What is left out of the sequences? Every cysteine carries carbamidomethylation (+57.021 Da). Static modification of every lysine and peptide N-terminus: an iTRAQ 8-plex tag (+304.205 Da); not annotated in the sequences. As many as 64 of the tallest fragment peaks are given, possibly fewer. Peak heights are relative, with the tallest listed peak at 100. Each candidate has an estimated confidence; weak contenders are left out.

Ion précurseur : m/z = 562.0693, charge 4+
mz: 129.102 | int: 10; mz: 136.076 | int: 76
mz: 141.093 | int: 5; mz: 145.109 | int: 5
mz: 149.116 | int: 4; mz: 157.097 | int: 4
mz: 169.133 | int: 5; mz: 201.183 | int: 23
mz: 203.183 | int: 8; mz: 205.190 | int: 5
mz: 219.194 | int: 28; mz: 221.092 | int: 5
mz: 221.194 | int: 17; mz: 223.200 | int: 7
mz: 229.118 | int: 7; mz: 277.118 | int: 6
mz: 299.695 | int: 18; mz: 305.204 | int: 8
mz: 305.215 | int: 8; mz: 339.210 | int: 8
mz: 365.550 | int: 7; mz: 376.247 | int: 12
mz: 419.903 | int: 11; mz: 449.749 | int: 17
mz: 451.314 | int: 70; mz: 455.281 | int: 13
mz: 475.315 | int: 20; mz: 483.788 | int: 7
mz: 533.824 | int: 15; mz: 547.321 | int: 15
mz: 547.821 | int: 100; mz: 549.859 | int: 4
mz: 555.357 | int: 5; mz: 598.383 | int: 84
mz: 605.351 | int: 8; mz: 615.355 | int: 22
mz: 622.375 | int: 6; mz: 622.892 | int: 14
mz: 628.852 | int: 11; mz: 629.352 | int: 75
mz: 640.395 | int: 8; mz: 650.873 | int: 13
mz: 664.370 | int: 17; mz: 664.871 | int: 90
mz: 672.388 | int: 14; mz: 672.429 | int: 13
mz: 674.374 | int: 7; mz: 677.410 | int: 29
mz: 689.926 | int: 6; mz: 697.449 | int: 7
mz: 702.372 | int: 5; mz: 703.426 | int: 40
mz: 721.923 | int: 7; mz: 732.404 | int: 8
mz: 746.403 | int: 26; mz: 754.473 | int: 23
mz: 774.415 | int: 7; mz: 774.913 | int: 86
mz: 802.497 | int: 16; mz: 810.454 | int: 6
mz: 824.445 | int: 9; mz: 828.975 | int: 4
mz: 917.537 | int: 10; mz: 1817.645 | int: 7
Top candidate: GKDGQYAYGVFK
Match confidence: firm
Elemental formula: C83[13C]21H161N24[15N]3O27; Error: -8.4 ppm; Matched intensity: 59%; Cleavages seen: 9 of 11
Labelled peaks:
b5^2: 547.821
b7^2: 664.871
b9^2: 774.913
y2: 598.383
Imm-Y: 136.076
b6^2: 629.352
y1: 451.314
b8^2: 746.403
y4: 754.473
y2^2: 299.695
b3^2: 455.281
y5: 917.537
internal GV-28: 129.102
b10^2: 824.445
tag ion: 305.215
internal KDG: 605.351
b4^2: 483.788
y3: 697.449
internal YG: 221.092
internal GV: 157.097

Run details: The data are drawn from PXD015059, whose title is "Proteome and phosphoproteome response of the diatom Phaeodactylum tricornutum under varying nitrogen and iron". Sample source (organism): Phaeodactylum tricornutum. Experimental condition: material: cells; fraction: fraction 2. The mass spectrometer was LTQ Orbitrap Velos.